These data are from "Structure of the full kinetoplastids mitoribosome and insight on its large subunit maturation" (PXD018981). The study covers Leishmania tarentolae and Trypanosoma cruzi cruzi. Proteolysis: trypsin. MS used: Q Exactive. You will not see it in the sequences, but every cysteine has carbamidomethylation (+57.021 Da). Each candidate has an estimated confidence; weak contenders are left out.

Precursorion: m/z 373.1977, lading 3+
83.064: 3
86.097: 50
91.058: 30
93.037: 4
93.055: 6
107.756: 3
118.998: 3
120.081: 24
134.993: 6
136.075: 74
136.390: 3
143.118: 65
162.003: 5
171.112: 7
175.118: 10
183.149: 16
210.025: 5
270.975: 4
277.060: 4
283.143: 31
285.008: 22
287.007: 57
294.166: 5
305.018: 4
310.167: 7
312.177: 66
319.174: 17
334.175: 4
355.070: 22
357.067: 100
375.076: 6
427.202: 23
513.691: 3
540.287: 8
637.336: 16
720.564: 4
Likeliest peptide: GLYFPIN(+0.98)HR
ID confidence: 99%
Precursor error: -0.3 ppm
Precursor neutral mass: 1116.571 Da
Stretches of unproven order: G1-L2
Peak labels:
83.064: 3 ?
86.097: 50 immonium L/I
91.058: 30 ?
93.037: 4 ?
93.055: 6 ?
107.756: 3 ?
118.998: 3 ?
120.081: 24 immonium F
134.993: 6 ?
136.075: 74 immonium Y
136.390: 3 ?
143.118: 65 a2
162.003: 5 ?
171.112: 7 b2
175.118: 10 y1
183.149: 16 ?
210.025: 5 ?
270.975: 4 ?
277.060: 4 ?
283.143: 31 ?
285.008: 22 ?
287.007: 57 ?
294.166: 5 y2-H2O
305.018: 4 ?
310.167: 7 ?
312.177: 66 y2
319.174: 17 y5 2+
334.175: 4 b3
355.070: 22 ?
357.067: 100 ?
375.076: 6 ?
427.202: 23 y3
513.691: 3 ?
540.287: 8 y4
637.336: 16 y5
720.564: 4 ?